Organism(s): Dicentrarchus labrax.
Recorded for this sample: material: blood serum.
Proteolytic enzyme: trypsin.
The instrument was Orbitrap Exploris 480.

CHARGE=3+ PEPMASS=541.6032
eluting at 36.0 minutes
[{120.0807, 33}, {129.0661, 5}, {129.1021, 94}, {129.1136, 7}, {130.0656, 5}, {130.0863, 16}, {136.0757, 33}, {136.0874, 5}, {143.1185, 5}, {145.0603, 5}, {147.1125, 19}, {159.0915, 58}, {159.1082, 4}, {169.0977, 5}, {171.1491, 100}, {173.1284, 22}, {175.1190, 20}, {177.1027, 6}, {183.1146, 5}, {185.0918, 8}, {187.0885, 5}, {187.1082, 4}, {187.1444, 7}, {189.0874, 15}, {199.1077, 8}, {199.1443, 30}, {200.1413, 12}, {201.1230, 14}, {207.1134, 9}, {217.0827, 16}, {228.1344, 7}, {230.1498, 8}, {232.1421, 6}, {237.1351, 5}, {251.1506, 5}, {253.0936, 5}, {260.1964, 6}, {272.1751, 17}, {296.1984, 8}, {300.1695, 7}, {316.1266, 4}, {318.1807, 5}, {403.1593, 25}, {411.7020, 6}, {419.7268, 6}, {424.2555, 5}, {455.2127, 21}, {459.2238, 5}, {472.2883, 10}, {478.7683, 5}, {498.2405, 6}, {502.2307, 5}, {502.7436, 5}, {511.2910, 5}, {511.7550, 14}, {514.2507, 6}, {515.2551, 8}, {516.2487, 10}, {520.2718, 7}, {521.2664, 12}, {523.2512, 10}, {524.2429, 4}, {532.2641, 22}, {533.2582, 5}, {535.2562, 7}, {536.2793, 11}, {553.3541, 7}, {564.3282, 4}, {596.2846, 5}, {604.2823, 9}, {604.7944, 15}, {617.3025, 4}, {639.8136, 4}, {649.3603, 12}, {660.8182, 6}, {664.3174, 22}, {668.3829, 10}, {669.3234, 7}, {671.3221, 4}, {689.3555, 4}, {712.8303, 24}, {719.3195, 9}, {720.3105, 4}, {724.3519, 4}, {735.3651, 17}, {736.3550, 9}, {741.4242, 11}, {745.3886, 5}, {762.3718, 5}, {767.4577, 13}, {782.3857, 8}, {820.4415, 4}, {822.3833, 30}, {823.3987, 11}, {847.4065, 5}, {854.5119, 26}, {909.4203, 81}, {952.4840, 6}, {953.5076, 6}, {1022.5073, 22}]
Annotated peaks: y1 = 175.1190, y2 = 232.1421, y4 = 520.2718, y6 = 664.3174, y7 = 735.3651, y8 = 822.3833, y8(2+) = 411.7020, y9 = 909.4203, y9(2+) = 455.2127, y10 = 1022.5073, y10(2+) = 511.7550, y11(2+) = 604.7944, y12(2+) = 669.3234, y13(2+) = 712.8303, y14(2+) = 762.3718, b2 = 199.1443, y10-18(2+) = 502.7436, y11-17(2+) = 596.2846, a2 = 171.1491, internal-SEW = 403.1593, internal-VSEW = 502.2307, internal-SEWI = 516.2487, Imm-R = 129.1136, Imm-W = 159.0915
Peptide candidates:
1. VVSEWISSAGSC(+57.02)KGR, firm
PTMs: carbamidomethylation on C12; Error: -0.3 ppm; Residues whose order the peaks leave open: G10-S11, C12-K13